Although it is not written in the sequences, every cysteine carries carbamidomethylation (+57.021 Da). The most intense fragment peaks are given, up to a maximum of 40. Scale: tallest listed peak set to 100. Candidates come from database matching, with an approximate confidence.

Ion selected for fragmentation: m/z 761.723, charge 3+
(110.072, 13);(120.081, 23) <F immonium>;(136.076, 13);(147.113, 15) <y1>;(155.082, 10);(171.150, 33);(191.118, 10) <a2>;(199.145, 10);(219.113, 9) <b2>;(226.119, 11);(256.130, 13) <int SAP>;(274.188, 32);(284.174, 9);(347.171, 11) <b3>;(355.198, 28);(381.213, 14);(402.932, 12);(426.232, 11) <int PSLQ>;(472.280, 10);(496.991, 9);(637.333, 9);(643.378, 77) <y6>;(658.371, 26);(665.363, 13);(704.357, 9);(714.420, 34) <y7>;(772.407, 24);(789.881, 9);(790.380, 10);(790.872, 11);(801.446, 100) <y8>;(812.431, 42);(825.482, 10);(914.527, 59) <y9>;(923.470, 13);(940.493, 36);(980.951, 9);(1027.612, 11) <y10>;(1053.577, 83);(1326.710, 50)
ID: AFQTMATMSSAQLISAPSLQAK isolated at M+1
Confidence: 0.90
Alternative assignments: n/a
Modifications: none | Molecular formula: C98H164N26O32S2 | Explained intensity: 40% | Taxon: Homo sapiens | Precursor neutral mass: 2282.147 Da (M+1 peak)

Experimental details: The sample is from Homo sapiens. The protease here was trypsin. Frag. method: HCD.